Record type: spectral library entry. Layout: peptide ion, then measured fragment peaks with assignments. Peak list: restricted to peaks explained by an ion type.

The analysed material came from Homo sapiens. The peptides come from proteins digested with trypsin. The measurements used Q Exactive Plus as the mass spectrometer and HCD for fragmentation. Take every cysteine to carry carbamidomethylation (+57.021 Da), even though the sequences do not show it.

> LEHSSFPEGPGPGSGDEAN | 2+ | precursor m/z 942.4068
	110.072:35 <Imm-H>
	120.081:8 <Imm-F>
	133.061:46 <y1>
	155.081:7 <int(GP)>
	173.055:6 <int(GD)>
	187.071:22 <y2-NH3>
	204.098:21 <y2>
	225.098:20 <int(HS)>
	245.077:9 <int(DE)>
	260.089:7 <int(SGD)>
	316.113:8 <y3-NH3>
	373.134:18 <int(GDEA)>
	380.194:36 <b3>
	414.161:35 <int(PGSGD)>
	459.199:6 <int(HSSF)>
	467.224:28 <b4>
	536.246:23 <b5-H2O>
	543.204:8 <int(PGSGDE)>
	554.256:28 <b5>
	673.330:29 <a6>
	683.314:86 <b6-H2O>
	701.323:100 <b6>
	728.292:7 <y8-H2O>
	729.265:11 <y8-NH3>
	746.297:64 <y8>
	780.366:7 <b7-H2O>
	803.319:12 <y9>
	883.345:7 <y10-NH3>
	900.368:62 <y10>
	927.419:36 <b8>
	957.393:52 <y11>
	984.445:40 <b9>
	1138.523:42 <b11>
	1165.484:10 <y13-H2O>
	1166.449:9 <y13-NH3>
	1183.486:51 <y13>
Probability: 99%

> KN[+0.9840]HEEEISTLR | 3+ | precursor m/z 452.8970
	102.055:27 <Imm-E>
	110.072:25 <Imm-H>
	175.119:38 <y1>
	197.128:11 <int(TL-H2O)>
	215.139:7 <int(TL)>
	225.099:10 <int(N[+0.9840]H-CO)>
	247.105:4 <b4-NH3^2>
	253.092:11 <int(N[+0.9840]H)>
	255.619:4 <b4^2>
	271.175:8 <y2-NH3>
	288.203:10 <y2>
	311.627:9 <b5-NH3^2>
	320.140:12 <b5^2>
	376.151:15 <b6-NH3^2>
	381.186:8 <b3>
	382.137:9 <int(N[+0.9840]HE)>
	384.662:15 <b6^2>
	389.250:17 <y3>
	458.272:3 <y4-H2O>
	476.282:100 <y4>
	557.282:5 <y9^2>
	589.368:24 <y5>
	700.391:4 <y6-H2O>
	750.303:3 <b6-H2O>
	751.284:7 <b6-NH3>
	768.313:12 <b6>
	847.455:3 <y7>
	976.495:7 <y8>
Probability: 99%